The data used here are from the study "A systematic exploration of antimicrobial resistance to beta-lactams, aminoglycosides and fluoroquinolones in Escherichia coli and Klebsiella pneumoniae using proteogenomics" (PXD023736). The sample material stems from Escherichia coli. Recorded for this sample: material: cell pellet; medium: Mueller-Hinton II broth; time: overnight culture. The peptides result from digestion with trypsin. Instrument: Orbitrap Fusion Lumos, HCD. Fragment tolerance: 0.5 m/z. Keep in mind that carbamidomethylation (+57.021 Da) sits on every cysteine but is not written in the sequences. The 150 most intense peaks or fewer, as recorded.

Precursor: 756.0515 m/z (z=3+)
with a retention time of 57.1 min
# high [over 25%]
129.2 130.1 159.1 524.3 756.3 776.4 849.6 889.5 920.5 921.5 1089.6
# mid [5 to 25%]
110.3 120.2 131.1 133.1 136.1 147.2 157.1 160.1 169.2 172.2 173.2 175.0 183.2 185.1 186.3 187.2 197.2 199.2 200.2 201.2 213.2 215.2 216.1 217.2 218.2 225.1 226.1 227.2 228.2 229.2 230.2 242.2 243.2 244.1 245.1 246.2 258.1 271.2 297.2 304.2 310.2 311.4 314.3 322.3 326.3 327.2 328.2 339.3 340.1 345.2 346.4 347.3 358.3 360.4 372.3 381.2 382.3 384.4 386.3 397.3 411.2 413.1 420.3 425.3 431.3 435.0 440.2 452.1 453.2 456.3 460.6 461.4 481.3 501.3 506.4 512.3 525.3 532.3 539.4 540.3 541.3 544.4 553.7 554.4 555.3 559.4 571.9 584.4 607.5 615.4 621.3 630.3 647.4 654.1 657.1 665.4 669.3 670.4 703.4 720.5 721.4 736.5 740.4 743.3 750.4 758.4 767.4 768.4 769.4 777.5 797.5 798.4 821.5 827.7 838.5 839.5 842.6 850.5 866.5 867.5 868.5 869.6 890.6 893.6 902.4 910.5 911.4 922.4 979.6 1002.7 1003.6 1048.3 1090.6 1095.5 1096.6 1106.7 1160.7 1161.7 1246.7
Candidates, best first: {"ALHSDPVEAWASIIEDADKAK": "high, 99%"}
Formula: C100H156N26O34; Monoisotopic mass: 2265.1277 Da; Error: +2.2 ppm; Cleavages seen: 17 of 20; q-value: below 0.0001; Protein: Respiratory nitrate reductase 1 alpha chain (narG, P09152); Precursor neutral mass: 2265.133 Da
Annotated peaks:
129.2  y1-H2O+
130.1  y1-NH3+
147.2  y1+
159.1  imm. W
185.1  b2+
201.2  y2-NH3+
304.2  b3-H2O+
311.4  b6++
322.3  b3+
346.4  y3+
425.3  b8++
461.4  y4+
524.3  b5+
525.3  b5+ M+1
532.3  y5+
621.3  b6+
630.3  y6-NH3+
647.4  y6+
720.5  b7+
721.4  b7+ M+1
758.4  y7-H2O+
776.4  y7+
777.5  y7+ M+1
821.5  a8+
849.6  b8+
850.5  b8+ M+1
889.5  y8+
890.6  y8+ M+1
902.4  b9-H2O+
920.5  b9+
921.5  b9+ M+1
1002.7  y9+
1089.6  y10+
1090.6  y10+ M+1
1160.7  y11+